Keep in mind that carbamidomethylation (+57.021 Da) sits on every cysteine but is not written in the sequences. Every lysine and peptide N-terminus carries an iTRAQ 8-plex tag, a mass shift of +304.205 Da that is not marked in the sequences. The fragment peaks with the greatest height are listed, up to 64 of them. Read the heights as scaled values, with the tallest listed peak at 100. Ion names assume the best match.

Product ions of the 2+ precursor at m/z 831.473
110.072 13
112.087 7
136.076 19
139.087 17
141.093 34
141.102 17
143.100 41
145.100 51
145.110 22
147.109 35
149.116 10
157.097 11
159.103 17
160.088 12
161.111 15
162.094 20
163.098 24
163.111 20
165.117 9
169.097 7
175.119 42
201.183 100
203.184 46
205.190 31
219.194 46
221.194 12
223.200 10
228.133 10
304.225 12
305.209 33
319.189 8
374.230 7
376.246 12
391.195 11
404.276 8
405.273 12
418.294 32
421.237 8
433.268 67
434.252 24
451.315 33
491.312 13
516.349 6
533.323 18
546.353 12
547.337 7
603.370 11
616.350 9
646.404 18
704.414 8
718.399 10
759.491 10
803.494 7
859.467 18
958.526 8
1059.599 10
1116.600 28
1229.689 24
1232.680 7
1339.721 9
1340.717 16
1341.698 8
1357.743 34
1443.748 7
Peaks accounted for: 175.12: y1 +R; 391.20: y3 +SE; 859.47: y7; 958.53: y8 +V; 1116.60: y10 +GT; 1229.69: y11 +L; 433.27: b1 +Q; 546.35: b2 +L; 603.37: b3 +G; 704.41: b4 +T; 803.49: b5 +V; 1059.60: b7 +QQ; 421.24: y7-H2O++; 405.27: a1; 112.09: Imm-R-NH3
Sequence: QLGTVQQVISER
Match confidence: 99%
Modifications: only the fixed ones
Intensity explained: 22%
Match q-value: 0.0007
Protein match: Collagen alpha-3(VI) chain (COL6A3, P12111)
Location: 1193-1204
Measured neutral mass: 1660.931 Da
Order not fixed by the main ion series: V8-I9, S10-E11

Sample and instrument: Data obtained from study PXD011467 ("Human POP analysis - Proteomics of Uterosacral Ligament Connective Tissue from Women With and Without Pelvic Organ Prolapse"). Organism(s): Homo sapiens. The sample: material: uterosacral ligament connective tissue. Proteins were subjected to digestion with trypsin. Source instrument: Q Exactive.